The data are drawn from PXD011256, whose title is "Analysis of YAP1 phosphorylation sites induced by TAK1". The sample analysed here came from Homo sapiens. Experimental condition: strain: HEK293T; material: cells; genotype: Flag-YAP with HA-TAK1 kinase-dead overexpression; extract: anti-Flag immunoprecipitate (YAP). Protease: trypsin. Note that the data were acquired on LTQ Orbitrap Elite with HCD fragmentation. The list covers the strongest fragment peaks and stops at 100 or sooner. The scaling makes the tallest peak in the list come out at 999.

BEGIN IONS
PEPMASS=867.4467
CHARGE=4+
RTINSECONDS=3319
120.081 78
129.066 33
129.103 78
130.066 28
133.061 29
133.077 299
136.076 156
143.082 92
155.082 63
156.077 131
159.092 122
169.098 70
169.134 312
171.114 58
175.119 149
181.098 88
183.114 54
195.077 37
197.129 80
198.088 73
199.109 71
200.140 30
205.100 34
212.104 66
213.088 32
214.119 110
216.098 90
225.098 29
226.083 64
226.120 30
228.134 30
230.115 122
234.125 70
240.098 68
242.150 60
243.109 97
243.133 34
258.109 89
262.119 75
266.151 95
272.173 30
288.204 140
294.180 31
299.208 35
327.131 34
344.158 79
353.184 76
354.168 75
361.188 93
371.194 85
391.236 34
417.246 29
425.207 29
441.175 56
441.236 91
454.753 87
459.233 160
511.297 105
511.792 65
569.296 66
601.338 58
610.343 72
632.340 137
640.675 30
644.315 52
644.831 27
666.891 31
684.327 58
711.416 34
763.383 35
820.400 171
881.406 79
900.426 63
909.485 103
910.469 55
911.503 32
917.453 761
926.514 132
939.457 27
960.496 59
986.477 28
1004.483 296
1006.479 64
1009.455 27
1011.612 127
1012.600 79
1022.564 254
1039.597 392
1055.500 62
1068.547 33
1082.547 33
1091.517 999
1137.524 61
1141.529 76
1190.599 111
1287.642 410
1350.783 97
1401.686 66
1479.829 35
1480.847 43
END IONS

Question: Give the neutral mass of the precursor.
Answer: Computed: 3465.758 Da. Method: (m/z − 1.00728) × 4.

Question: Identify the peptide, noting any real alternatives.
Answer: QELALRSQLPTLEQDGGTQNPVSSPGMSQELR
Conf.: high

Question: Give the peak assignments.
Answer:
1091.517 → y10
917.453 → y8
1287.642 → y12
1039.597 → b9
169.134 → int(PV-CO)
1004.483 → y9
1022.564 → b9-NH3
820.400 → y7
459.233 → y8²⁺
175.119 → y1
288.204 → y2
632.340 → y5
926.514 → b8
230.115 → a2
1190.599 → y11
511.297 → b9-H2O²⁺
909.485 → b8-NH3
243.109 → int(QN)
1350.783 → b12
441.236 → int(PTLE)
216.098 → int(SQ)
258.109 → b2
181.098 → int(PT-H2O)
454.753 → b8-H2O²⁺
371.194 → b3
197.129 → int(PV)
344.158 → int(TQN)
353.184 → b3-H2O
354.168 → b3-NH3
198.088 → int(SQ-H2O)
610.343 → b11-H2O²⁺
199.109 → int(PT)
240.098 → b2-H2O
1401.686 → y13
212.104 → int(NP)
569.296 → int(PTLEQ)
511.792 → b9-NH3²⁺
155.082 → int(PG)
900.426 → y8-NH3
242.150 → int(QL)
960.496 → b18-H2O²⁺
171.114 → int(PT-CO)
910.469 → b17-NH3²⁺
644.315 → y12²⁺
1479.829 → b13
763.383 → y6
243.133 → int(EL)
711.416 → b6
666.891 → b12-H2O²⁺
425.207 → b4-NH3
417.246 → y3
986.477 → y9-H2O

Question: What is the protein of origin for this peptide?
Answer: Transcriptional coactivator YAP1 (YAP1, P46937), residues 344 to 375.

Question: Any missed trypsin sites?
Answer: 1, namely after R6.

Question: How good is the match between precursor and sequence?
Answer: Since the calculated m/z is 867.4362, the error works out to +12.1 ppm.